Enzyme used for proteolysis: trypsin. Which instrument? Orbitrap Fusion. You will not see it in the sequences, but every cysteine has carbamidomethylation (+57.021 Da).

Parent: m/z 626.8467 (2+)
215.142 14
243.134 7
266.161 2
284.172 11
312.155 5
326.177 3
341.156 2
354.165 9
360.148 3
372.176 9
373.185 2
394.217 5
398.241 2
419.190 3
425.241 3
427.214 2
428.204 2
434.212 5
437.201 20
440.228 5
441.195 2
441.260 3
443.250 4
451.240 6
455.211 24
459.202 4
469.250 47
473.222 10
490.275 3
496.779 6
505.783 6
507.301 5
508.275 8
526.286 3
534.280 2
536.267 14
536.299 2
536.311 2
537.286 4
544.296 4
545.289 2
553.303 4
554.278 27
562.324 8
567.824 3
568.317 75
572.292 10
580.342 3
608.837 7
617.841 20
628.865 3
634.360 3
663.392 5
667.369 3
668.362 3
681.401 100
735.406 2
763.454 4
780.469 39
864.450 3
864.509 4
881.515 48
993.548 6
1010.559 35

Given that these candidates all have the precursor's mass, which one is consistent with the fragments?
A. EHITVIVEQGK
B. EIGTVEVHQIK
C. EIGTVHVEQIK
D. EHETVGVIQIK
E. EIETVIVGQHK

E
Matches (b and y ions) = 1 for A, 4 for B, 4 for C, 1 for D and 14 for E.

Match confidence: confident, 99%
Fragment assignments: y2 = 284.172 | y4 = 469.250 | y5 = 568.317 | y6 = 681.401 | y7 = 780.469 | y8 = 881.515 | y8^2+ = 441.260 | y9 = 1010.559 | y9^2+ = 505.783 | y10^2+ = 562.324 | b2 = 243.134 | b3 = 372.176 | b4 = 473.222 | b5 = 572.292 | y2-H2O = 266.161 | y3-H2O = 394.217 | y4-H2O = 451.240 | y9-H2O^2+ = 496.779 | b3-H2O = 354.165 | b4-H2O = 455.211 | b5-H2O = 554.278 | b6-H2O = 667.369 | a5 = 544.296 | parent-H2O^2+ = 617.841 | int. IVGQ = 398.241 | int. IETV = 443.250